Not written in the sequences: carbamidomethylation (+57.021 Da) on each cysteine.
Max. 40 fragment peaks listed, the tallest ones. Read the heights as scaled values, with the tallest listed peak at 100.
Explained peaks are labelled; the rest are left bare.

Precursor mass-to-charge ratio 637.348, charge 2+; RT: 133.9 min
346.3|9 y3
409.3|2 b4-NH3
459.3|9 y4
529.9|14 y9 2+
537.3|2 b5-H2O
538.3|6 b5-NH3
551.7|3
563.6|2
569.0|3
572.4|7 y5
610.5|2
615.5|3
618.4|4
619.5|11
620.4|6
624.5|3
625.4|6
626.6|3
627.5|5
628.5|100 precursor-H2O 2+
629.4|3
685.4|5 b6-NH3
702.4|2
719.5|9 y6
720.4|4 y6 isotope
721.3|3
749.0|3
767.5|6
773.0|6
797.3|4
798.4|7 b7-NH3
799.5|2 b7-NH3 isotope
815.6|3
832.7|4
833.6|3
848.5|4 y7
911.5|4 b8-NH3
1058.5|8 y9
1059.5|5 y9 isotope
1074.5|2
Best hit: QSPIEFILGNR
Chance of being right: 99%
Mods: none
Theoretical neutral mass: 1272.6826 Da
Matched intensity: 68%
Bonds covered: 6 of 10

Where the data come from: The sample analysed here came from Magallana gigas. Sample conditions: material: gill mitochondria; extract: phosphoprotein-enriched mitochondrial proteins. The protein sample was treated with trypsin for digestion. Fragmentation used: CID. Fragment m/z values are accurate only to about 0.5.